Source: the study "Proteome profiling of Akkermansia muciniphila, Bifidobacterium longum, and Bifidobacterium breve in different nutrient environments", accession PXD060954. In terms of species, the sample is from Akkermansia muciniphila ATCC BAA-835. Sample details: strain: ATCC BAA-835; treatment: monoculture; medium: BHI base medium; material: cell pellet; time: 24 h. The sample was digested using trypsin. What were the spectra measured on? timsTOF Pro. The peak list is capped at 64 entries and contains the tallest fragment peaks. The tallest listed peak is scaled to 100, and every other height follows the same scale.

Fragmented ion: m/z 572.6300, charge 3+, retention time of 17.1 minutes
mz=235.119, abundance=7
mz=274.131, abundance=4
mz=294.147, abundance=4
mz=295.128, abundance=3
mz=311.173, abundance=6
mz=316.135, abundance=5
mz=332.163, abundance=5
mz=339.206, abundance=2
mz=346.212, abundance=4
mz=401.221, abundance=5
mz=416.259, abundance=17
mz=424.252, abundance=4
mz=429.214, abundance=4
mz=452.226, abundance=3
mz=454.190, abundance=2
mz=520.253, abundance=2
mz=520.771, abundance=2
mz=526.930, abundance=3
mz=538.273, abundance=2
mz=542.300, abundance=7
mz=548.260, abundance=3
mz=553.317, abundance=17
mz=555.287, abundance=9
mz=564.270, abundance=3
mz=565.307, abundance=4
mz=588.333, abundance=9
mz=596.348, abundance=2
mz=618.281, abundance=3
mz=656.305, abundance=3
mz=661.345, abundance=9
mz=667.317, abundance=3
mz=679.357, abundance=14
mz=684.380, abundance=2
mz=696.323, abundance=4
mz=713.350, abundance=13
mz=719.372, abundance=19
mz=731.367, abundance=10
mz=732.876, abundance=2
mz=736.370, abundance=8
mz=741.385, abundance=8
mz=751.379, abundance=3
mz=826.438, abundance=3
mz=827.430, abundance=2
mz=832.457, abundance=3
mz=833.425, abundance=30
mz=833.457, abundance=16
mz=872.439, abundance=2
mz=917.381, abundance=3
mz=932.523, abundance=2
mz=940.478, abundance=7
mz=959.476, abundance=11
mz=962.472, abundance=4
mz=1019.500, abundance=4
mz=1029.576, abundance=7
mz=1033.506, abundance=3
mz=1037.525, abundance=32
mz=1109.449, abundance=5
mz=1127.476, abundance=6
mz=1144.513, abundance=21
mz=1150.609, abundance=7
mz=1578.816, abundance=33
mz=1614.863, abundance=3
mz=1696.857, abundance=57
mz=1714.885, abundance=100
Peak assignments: 1578.816 [y14]; 1037.525 [y9]; 416.259 [y4]; 553.317 [y5]; 679.357 [b6]; 713.350 [y6]; 661.345 [b6-H2O]; 741.385 [y13^2]; 1150.609 [y10]; 940.478 [y8]; 542.300 [int. PSMLI]; 235.119 [b2]; 332.163 [int. SML]; 696.323 [y6-NH3]; 429.214 [int. PSML]; 826.438 [y7]; 548.260 [b5-H2O]; 732.876 [y13-NH3^2]; 872.439 [b8-H2O]
Assignment: HPSMLIPNLC(cam)HGLAR, probability 99%
Bond coverage: 9 of 14; Source protein: Uncharacterized protein (Amuc_1704, B2UMG6); Position in protein: 344-358; Precursor neutral mass: 1714.868 Da
Further peaks fit a co-eluting peptide: NPVLMEIAQK, 2+, precursor 571.81. Ions: 424.252 [b4]; 588.333 [y5]; 719.372 [y6]; 832.457 [y7]